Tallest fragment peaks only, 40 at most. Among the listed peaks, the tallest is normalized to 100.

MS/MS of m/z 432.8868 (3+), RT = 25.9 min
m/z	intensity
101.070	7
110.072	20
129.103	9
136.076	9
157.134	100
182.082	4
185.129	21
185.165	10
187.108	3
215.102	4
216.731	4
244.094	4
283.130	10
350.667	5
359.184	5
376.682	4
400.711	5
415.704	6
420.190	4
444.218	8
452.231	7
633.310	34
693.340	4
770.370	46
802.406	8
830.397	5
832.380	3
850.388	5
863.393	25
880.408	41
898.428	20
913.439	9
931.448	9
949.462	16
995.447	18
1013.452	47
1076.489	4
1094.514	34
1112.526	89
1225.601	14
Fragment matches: {"y1 +Y": 182.082, "y2 +T": 283.130, "y3 +H": 420.190, "y5 +GR": 633.310, "y6 +H": 770.370, "y7 +Q": 898.428, "y8 +D": 1013.452, "y9 +V": 1112.526, "y10 +L": 1225.601, "b2 +AL": 185.129, "y6-H2O++": 376.682, "y7-H2O": 880.408, "y8-H2O": 995.447, "y9-H2O": 1094.514, "a2": 157.134, "int VD-CO": 187.108, "int VD": 215.102, "int DQ": 244.094, "immonium Q": 101.070, "immonium H": 110.072, "immonium Y": 136.076}
Likeliest peptide: ALVDQHGRHTY
Posterior probability: 99%
Theoretical neutral mass: 1295.6371 Da; Precursor error: +1.1 ppm; Share of listed intensity explained: 78%; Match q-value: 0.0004; Protein's organism: Homo sapiens; Neutral mass: 1295.639 Da; Residues the ladder does not order: G7-R8

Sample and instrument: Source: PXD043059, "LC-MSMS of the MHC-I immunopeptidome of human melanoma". Sample organism: Homo sapiens. Sample details: extract: MHC class I immunoprecipitated peptides. No enzymatic digestion preceded the measurement of these peptides. Tandem mass spectra were obtained on orbitrap.